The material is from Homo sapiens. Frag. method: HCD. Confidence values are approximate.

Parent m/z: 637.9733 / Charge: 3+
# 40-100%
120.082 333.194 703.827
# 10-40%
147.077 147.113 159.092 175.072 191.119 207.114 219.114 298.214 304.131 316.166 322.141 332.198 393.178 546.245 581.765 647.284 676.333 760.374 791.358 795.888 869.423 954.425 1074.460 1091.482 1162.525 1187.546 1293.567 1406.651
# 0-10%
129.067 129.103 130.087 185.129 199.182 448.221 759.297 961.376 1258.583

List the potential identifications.
SSFAILMAHYDVEDWK (firm, 99%)

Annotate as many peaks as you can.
{"immonium F": 120.082, "y1-18": 129.103, "y1-17": 130.087, "a2": 147.077, "y1": 147.113, "immonium W": 159.092, "b2": 175.072, "AI internal": 185.129, "FA-28 internal": 191.119, "FA internal": 219.114, "AIL internal": 298.214, "b3-18": 304.131, "y2-17": 316.166, "b3": 322.141, "FAI internal": 332.198, "y2": 333.194, "b4": 393.178, "y3": 448.221, "y8^2+": 546.245, "y9^2+": 581.765, "y10^2+": 647.284, "y5": 676.333, "y11^2+": 703.827, "y12^2+": 760.374, "y6": 791.358, "y13^2+": 795.888, "y14^2+": 869.423, "y7": 954.425, "y8-17": 1074.460, "y8": 1091.482, "y9": 1162.525, "y10": 1293.567, "y11": 1406.651}